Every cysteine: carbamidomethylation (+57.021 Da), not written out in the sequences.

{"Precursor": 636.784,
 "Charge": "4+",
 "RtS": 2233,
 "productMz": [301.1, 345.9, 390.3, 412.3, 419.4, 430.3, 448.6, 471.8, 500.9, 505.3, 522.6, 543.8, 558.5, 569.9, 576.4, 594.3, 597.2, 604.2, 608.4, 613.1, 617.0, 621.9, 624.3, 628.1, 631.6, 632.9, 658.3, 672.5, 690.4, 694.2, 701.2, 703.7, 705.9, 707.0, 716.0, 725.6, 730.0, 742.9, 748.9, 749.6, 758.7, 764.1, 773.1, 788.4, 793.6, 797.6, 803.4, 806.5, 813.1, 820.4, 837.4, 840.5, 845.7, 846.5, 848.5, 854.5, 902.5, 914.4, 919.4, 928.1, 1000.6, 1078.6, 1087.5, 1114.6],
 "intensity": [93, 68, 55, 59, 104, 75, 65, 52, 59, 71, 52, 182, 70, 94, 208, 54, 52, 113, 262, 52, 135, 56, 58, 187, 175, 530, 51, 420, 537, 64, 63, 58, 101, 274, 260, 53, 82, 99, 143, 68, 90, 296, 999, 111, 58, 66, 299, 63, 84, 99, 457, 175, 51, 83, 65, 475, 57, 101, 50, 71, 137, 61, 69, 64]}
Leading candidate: HYEPSRNSDEQSNYFNADRSK (99%)
Modified residues: none; Molecular formula: C106H154N34O40; Calculated mass: 2543.1062 Da; Matched intensity: 64%; Bond coverage: 13 of 20; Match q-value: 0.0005; Protein's organism: Pogona vitticeps; Stretches of unproven order: P4-D9, R19-K21
Fragment matches: 301.1: b2 | 345.9: y6++ | 390.3: y3 | 412.3: b3-H2O | 419.4: y7++ | 430.3: b3 | 500.9: y8++ | 505.3: y4 | 543.8: b9++ | 576.4: y5 | 608.4: b10++ | 672.5: b11++ | 690.4: y6 | 705.9: y18+++ | 707.0: b12-H2O++ | 716.0: b12++ | 730.0: y12++ | 748.9: y19+++ | 764.1: b13-H2O++ | 773.1: b13++ | 803.4: y20+++ | 820.4: y7-NH3 | 837.4: y7 | 854.5: b14++ | 928.1: b15++ | 1000.6: y8 | 1114.6: y9

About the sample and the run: Sample organism: Pogona vitticeps. enzyme=trypsin. Which instrument? Orbitrap Fusion Lumos. Fragment masses are of low resolution, good to about 0.5 m/z.